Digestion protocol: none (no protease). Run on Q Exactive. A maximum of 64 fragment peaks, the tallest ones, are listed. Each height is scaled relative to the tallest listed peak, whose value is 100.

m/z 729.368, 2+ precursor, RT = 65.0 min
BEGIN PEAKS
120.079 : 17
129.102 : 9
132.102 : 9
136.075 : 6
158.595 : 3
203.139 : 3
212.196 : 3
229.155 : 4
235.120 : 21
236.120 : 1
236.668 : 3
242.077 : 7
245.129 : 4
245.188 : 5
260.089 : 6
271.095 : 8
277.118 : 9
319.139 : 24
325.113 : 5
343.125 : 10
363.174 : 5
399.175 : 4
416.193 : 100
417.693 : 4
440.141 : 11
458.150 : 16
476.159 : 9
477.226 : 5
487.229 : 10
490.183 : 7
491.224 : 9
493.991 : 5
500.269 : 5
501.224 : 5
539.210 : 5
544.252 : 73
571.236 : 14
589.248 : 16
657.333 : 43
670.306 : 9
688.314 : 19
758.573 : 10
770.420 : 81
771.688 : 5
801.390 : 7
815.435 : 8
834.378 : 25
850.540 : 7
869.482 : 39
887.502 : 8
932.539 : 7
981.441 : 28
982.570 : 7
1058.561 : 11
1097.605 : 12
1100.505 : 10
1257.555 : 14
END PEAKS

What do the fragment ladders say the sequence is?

A precursor at m/z 729.368 with charge 2+ means a neutral mass of 1456.721 Da.

Starting from water plus a proton (19.018), the y series reads from the C-terminus:
y2 319.139: +300.121 = possibly H + Y, or N + W
y3 416.193: +97.054 = P
y4 487.229: +71.036 = A
y5 544.252: +57.023 = G
y6 657.333: +113.081 = L/I
y7 770.420: +113.087 = L/I
y8 869.482: +99.062 = V
y9 982.570: +113.088 = L/I
y10 1097.605: +115.035 = D
Gap between the last y ion and the whole peptide (MH+): 360.12 = a stretch that the mass alone does not identify

b-ion ladder, read starting at the N-terminus, from a single proton (1.007):
b(n) 260.089: +259.082 = possibly M + Q
b(n) 476.159: +216.070 = possibly D + T, or E + S
b(n) 589.248: +113.089 = L/I
b(n) 688.314: +99.066 = V
b(n) 801.390: +113.076 = L/I

Across the two ladders, b 260.089 to the complement of y 1097.605: 101.04 = T

Putting the steps together: (259.082 Da)TDLVLLGAP(300.121 Da). This is not a full sequence. L stands for leucine or isoleucine, which have the same mass.

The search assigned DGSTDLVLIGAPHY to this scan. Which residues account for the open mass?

DGS accounts for the 259.082 gap (calc. 259.080).
HY accounts for the 300.121 gap (calc. 300.122).
The peptide's calculated mass is 1456.720 Da.

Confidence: near certain, 99%
Peak annotations: 319.139 = y2 | 416.193 = y3 | 487.229 = y4 | 544.252 = y5 | 657.333 = y6 | 770.420 = y7 | 869.482 = y8 | 982.570 = y9 | 1097.605 = y10 | 260.089 = b3 | 476.159 = b5 | 589.248 = b6 | 688.314 = b7 | 801.390 = b8 | 242.077 = b3-H2O | 343.125 = b4-H2O | 458.150 = b5-H2O | 571.236 = b6-H2O | 670.306 = b7-H2O | 235.120 = internal PH | 363.174 = internal GAPH | 136.075 = immonium Y